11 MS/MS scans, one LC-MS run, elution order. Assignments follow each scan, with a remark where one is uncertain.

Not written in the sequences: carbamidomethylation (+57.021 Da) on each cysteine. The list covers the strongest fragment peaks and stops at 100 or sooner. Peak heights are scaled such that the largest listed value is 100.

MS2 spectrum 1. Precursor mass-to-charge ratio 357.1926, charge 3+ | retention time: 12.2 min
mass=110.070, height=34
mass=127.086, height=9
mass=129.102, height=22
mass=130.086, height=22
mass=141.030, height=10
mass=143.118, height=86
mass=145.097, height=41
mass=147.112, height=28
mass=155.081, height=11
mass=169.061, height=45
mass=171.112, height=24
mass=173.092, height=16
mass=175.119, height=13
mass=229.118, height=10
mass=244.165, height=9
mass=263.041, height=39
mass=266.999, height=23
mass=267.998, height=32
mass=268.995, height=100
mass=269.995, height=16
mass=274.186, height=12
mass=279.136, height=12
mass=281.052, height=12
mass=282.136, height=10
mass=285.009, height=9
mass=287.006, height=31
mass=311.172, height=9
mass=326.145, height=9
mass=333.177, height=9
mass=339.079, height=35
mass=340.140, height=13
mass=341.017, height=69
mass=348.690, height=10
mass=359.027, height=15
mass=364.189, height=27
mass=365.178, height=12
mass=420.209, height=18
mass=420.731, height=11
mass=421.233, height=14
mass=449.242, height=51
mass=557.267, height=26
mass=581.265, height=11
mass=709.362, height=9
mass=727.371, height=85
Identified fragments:
  147.112 y_1
  333.177 y_3
  420.209 y_4
  557.267 y_5
  279.136 y_5++
  727.371 y_7
  364.189 y_7++
  420.731 y_8++
  449.242 y_9++
  173.092 b_2
  129.102 y_1-H2O
  130.086 y_1-NH3
  709.362 y_7-H2O
  155.081 b_2-H2O
  145.097 a_2
  110.070 imm H
Proposed sequence: ATGIGLHSGEK
Confidence: 0.99
Observed mass: 1068.556 Da

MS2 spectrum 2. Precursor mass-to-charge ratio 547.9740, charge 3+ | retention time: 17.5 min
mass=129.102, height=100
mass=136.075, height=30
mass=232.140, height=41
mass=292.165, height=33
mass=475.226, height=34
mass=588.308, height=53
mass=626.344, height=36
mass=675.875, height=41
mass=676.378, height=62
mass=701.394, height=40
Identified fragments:
  232.140 y_2
  475.226 y_5
  588.308 y_6
  701.394 y_7
  626.344 y_12++
  675.875 y_13++
  292.165 b_2
  136.075 imm Y
  676.378 y_13++ 13C
Proposed sequence: YKVGKDHLLIGADGR
Confidence: 0.90
Observed mass: 1640.900 Da

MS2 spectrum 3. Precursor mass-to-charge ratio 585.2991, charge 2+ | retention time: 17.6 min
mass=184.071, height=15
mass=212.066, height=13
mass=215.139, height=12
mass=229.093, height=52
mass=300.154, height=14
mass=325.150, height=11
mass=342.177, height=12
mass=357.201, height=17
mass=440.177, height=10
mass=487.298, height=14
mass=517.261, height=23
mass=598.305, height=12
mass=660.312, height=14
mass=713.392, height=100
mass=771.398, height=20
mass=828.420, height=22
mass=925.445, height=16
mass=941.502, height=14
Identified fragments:
  487.298 y_4
  713.392 y_6
  357.201 y_6++
  828.420 y_7
  941.502 y_8
  229.093 b_2
  342.177 b_3
  212.066 b_2-NH3
  325.150 b_3-NH3
  440.177 b_4-NH3
Proposed sequence: NNLDPELQAR
Confidence: 0.90
Observed mass: 1168.584 Da

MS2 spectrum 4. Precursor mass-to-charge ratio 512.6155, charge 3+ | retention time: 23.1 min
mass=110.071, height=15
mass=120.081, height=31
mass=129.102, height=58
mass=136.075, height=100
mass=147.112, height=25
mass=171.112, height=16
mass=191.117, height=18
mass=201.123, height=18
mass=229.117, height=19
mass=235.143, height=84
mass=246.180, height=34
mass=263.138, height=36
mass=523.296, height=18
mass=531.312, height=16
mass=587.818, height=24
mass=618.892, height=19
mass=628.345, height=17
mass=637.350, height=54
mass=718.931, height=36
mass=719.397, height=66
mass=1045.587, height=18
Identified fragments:
  147.112 y_1
  246.180 y_2
  531.312 y_5
  1045.587 y_10
  523.296 y_10++
  587.818 y_11++
  637.350 y_12++
  263.138 b_2
  129.102 y_1-H2O
  628.345 y_12-H2O++
  235.143 a_2
  171.112 int LG
  201.123 int VE-CO
  229.117 int VE
  136.075 imm Y
Proposed sequence: VYVETGKLDLGDVK
Confidence: 0.90
Observed mass: 1534.825 Da

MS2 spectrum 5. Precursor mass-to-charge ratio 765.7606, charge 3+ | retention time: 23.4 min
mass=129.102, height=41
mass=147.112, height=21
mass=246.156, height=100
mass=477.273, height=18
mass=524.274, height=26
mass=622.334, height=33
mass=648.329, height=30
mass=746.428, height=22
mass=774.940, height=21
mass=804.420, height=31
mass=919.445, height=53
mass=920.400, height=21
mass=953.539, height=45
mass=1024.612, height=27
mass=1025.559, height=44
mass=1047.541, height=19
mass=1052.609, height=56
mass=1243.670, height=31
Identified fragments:
  246.156 y_2
  648.329 y_6
  804.420 y_8
  919.445 y_9
  1047.541 y_10
  524.274 y_10++
  1243.670 y_12
  622.334 y_12++
  953.539 b_8
  477.273 b_8++
  1052.609 b_9
  746.428 b_13++
  774.940 b_14++
  1025.559 b_19++
  1024.612 a_9
Proposed sequence: VLIREDLNVPVKDGVVTSDAR
Confidence: 0.90
Observed mass: 2294.260 Da

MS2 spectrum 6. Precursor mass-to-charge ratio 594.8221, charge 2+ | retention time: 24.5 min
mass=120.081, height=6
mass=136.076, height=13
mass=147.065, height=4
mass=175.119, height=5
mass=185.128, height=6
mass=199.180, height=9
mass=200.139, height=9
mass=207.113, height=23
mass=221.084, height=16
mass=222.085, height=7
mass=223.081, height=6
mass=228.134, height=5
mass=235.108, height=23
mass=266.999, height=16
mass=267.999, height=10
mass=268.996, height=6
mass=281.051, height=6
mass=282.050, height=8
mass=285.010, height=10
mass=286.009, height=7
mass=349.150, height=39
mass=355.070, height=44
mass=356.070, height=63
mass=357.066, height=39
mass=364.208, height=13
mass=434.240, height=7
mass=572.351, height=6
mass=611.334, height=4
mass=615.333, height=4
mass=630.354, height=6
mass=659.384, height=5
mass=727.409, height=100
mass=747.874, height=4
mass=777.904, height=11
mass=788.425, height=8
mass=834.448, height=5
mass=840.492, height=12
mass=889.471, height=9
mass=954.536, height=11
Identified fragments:
  175.119 y_1
  630.354 y_5
  727.409 y_6
  364.208 y_6++
  840.492 y_7
  954.536 y_8
  235.108 b_2
  349.150 b_3
  207.113 a_2
  200.139 int NL-CO
  228.134 int NL
  136.076 imm Y
Proposed sequence: AYNLPENVLR
Confidence: 0.99
Observed mass: 1187.630 Da

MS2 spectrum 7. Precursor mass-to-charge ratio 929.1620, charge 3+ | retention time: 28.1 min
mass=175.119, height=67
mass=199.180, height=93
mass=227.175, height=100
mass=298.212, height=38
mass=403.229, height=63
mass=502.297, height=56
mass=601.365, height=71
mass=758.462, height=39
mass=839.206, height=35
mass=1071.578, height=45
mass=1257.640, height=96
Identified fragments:
  175.119 y_1
  403.229 y_3
  502.297 y_4
  601.365 y_5
  1071.578 y_10
  1257.640 y_12
  227.175 b_2
  298.212 b_3
  199.180 a_2
Proposed sequence: IIALYKDGQAVDQLGEGEQGVVVLDR
Confidence: 0.90
Observed mass: 2784.464 Da

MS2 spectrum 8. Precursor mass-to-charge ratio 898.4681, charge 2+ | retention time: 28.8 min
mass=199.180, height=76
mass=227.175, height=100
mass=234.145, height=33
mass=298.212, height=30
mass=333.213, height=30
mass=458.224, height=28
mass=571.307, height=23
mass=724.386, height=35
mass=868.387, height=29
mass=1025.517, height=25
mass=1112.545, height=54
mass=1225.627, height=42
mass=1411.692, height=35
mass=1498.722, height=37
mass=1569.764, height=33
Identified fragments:
  234.145 y_2
  333.213 y_3
  724.386 y_6
  1025.517 y_9
  1112.545 y_10
  1225.627 y_11
  1411.692 y_13
  1498.722 y_14
  1569.764 y_15
  227.175 b_2
  298.212 b_3
  571.307 b_6
  199.180 a_2
Proposed sequence: ILASGELSSDVYEVVSK
Confidence: 0.99
Observed mass: 1794.922 Da

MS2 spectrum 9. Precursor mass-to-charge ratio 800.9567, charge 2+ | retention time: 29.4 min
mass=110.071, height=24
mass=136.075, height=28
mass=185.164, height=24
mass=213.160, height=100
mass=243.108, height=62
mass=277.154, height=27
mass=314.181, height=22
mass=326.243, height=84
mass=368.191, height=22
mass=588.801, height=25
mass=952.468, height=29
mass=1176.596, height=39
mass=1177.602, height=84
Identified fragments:
  1176.596 y_13
  588.801 y_13++
  213.160 b_2
  326.243 b_3
  185.164 a_2
  368.191 int PGAAA
  110.071 imm H
Proposed sequence: VILVPGAAAGTLGPDHI
Confidence: 0.60
Other contenders: something else (prob. 0.40)
Observed mass: 1599.899 Da

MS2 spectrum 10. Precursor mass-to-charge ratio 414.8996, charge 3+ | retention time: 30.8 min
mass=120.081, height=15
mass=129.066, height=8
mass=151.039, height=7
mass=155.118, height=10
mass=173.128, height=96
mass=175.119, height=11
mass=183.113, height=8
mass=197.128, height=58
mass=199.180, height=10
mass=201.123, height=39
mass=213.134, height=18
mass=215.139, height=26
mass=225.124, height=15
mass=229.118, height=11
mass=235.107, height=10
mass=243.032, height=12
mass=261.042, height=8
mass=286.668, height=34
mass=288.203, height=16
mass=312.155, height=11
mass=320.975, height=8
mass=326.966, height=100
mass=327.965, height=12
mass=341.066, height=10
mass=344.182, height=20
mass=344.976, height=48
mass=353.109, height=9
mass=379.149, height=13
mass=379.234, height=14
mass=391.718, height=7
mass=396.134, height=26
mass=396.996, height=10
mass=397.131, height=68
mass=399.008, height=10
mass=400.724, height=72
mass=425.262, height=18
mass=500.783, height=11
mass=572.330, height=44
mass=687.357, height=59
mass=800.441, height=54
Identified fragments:
  175.119 y_1
  288.203 y_2
  425.262 y_3
  213.134 y_3++
  572.330 y_4
  286.668 y_4++
  687.357 y_5
  344.182 y_5++
  800.441 y_6
  400.724 y_6++
  500.783 y_8++
  391.718 y_6-H2O++
  225.124 b_2-H2O
  312.155 b_3-H2O
  215.139 a_2
  173.128 int LS-CO
  183.113 int LS-H2O
  201.123 int LS
  229.118 int LD
  120.081 imm F
Proposed sequence: ELSILDFHLR
Confidence: 0.99
Observed mass: 1241.677 Da

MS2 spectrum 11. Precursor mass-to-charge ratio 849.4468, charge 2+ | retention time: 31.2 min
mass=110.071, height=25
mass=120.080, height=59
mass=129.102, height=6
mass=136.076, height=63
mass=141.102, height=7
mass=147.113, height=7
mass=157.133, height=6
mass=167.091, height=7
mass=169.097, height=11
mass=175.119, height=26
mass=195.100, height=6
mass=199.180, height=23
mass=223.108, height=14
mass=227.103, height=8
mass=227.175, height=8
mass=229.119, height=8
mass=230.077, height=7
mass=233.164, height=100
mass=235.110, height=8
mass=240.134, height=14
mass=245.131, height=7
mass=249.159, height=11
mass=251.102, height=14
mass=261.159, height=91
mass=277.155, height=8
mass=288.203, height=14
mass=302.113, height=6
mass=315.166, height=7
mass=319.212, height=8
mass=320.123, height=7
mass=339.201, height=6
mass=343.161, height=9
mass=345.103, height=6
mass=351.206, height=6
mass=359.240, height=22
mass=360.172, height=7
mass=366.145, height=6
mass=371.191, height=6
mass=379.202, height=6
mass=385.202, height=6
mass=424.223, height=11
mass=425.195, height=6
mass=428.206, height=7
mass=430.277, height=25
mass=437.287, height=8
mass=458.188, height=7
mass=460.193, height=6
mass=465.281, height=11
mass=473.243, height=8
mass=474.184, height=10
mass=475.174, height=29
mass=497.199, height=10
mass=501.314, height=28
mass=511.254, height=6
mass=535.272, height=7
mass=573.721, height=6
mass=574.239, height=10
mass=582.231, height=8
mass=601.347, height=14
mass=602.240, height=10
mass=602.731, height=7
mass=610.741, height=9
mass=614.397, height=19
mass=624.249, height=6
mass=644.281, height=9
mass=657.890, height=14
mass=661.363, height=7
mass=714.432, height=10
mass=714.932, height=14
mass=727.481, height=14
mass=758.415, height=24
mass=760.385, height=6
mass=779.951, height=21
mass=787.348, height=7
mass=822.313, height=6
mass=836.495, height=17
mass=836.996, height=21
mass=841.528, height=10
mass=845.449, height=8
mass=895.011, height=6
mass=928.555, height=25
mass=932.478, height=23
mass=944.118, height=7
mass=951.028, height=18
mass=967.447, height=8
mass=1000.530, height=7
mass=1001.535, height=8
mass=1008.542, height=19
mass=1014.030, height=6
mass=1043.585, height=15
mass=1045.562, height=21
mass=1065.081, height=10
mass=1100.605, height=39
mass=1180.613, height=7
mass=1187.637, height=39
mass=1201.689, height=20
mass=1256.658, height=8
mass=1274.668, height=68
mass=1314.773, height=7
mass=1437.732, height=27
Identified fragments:
  175.119 y_1
  288.203 y_2
  359.240 y_3
  430.277 y_4
  501.314 y_5
  614.397 y_6
  727.481 y_7
  841.528 y_8
  928.555 y_9
  1043.585 y_10
  1100.605 y_11
  1187.637 y_12
  1274.668 y_13
  1437.732 y_14
  261.159 b_2
  424.223 b_3
  511.254 b_4
  1256.658 y_13-H2O
  233.164 a_2
  199.180 int LL-CO
  223.108 int YS-CO
  227.175 int LL
  249.159 int LY-CO
  251.102 int YS
  277.155 int LY
  315.166 int SNL
  120.080 imm F
  136.076 imm Y
Proposed sequence: FLYSSGDSNLLAAALR
Confidence: 0.99
Observed mass: 1696.879 Da

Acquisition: Proteolytic enzyme: trypsin. Instrument of acquisition: Orbitrap Astral.